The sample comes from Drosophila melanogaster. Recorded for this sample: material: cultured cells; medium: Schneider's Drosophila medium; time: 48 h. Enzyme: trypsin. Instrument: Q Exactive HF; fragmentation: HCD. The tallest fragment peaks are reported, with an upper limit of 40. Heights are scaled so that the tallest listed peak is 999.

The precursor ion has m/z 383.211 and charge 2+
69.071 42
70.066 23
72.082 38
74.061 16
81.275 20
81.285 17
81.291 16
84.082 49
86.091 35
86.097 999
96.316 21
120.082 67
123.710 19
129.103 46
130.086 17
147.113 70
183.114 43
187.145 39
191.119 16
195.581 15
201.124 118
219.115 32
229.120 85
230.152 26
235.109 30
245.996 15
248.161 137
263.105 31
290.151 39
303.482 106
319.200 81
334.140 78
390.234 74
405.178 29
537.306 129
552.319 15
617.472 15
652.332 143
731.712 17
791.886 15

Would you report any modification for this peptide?
No, nothing to report.

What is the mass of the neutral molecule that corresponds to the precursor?
(m/z − 1.00728) × 2 = 764.407 Da.

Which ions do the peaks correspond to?
imm T	74.06
imm K-NH3	84.08
imm L/I	86.10
imm F	120.08
y1-H2O	129.10
y1-NH3	130.09
y1	147.11
internal-FA-CO	191.12
a2	201.12
internal-FA	219.12
b2	229.12
y2-H2O	230.15
internal-DF-CO	235.11
y2	248.16
internal-DF	263.11
internal-FAA	290.15
y3	319.20
internal-DFA	334.14
y4	390.23
internal-DFAA	405.18
y5	537.31
y6	652.33

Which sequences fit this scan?
IDFAATK
Confidence in the match: very high, 99%
Other contenders: nothing close

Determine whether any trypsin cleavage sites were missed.
No.

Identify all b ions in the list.
b2.

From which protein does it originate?
Leukotriene A(4) hydrolase (pepCG10602, Q9VJ39), residues 100 to 106; number of other genes with the same peptide: 1.